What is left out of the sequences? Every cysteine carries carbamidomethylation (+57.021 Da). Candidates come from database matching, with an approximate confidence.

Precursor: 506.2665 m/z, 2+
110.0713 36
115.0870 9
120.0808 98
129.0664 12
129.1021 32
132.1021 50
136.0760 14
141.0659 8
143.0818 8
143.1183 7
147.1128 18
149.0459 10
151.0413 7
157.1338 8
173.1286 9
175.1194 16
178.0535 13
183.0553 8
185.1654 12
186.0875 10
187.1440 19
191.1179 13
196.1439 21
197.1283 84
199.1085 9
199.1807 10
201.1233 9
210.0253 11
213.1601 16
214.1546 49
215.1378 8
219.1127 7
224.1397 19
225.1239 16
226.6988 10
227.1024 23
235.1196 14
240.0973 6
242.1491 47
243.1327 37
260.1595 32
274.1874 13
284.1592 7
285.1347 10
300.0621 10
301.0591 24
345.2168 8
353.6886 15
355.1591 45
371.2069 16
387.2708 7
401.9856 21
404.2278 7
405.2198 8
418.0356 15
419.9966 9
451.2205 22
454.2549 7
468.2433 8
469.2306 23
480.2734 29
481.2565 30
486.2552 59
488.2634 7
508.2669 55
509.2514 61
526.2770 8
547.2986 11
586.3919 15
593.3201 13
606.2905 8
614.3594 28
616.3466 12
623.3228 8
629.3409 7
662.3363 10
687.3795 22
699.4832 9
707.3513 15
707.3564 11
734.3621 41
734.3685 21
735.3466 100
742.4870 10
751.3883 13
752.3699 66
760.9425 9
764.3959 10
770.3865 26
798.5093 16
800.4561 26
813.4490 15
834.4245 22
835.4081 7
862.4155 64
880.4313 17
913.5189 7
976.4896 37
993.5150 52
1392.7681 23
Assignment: QLFHPEQL, likely / QIFHPEQL, unlikely
Leucine and isoleucine cannot be told apart here.
What each peak is, taking the likeliest candidate: y1 at 132.1021; y2 at 260.1595; y4 at 486.2552; y6 at 770.3865; b2 at 242.1491; b4 at 526.2770; b5 at 623.3228; b6 at 752.3699; b7 at 880.4313; y2-NH3 at 243.1327; y4-H2O at 468.2433; y4-NH3 at 469.2306; y5-NH3 at 606.2905; b2-H2O at 224.1397; b2-NH3 at 225.1239; b3-H2O at 371.2069; b4-H2O at 508.2669; b4-NH3 at 509.2514; b6-H2O at 734.3621; b6-NH3 at 735.3466; b7-H2O at 862.4155; a2 at 214.1546; PE-CO internal at 199.1085; PE internal at 227.1024; HP internal at 235.1196; FH internal at 285.1347; PEQ internal at 355.1591; imm H at 110.0713; imm F at 120.0808

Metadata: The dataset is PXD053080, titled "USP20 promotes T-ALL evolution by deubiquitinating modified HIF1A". organism=Homo sapiens. Experimental condition: material: cell lysate immunoprecipitate; genotype: USP20-Flag overexpression; treatment: control IgG pull-down. Proteolysis: trypsin. MS used: Orbitrap Exploris 480. The software merged each recognised isotope cluster into one peak at charge 1.